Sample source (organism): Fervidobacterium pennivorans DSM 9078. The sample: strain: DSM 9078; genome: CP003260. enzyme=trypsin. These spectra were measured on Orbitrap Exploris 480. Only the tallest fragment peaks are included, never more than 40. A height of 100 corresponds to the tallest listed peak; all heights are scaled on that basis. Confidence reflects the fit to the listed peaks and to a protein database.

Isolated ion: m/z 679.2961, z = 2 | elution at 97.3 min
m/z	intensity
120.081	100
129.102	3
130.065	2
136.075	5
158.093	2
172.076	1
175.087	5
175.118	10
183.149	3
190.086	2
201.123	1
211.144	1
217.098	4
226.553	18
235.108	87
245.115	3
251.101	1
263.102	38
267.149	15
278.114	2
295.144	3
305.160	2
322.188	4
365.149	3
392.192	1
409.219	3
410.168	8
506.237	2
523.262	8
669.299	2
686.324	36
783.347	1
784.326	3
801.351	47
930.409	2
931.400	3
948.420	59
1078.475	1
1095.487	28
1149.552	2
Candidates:
#1 DFFFDYNSFR (prob. 0.99)
PTMs: none
Precursor error: +0.1 ppm
Share of listed intensity explained: 90%
Bonds covered: 8 of 9
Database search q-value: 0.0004
Protein: Uncharacterized protein (Ferpe_0022, H9U9J2)
Position in protein: 585-594
Taxon: Fervidobacterium pennivorans
Residues the ladder does not order: D1-F2
Peak annotations: 175.118 y1+; 322.188 y2+; 409.219 y3+; 523.262 y4+; 686.324 y5+; 801.351 y6+; 948.420 y7+; 1095.487 y8+; 263.102 b2+; 410.168 b3+; 158.093 y1-NH3+; 305.160 y2-NH3+; 392.192 y3-NH3+; 506.237 y4-NH3+; 669.299 y5-NH3+; 783.347 y6-H2O+; 784.326 y6-NH3+; 930.409 y7-H2O+; 931.400 y7-NH3+; 235.108 a2+; 267.149 int. FF-CO; 278.114 int. YN; 295.144 int. FF; 120.081 imm(F); 136.075 imm(Y)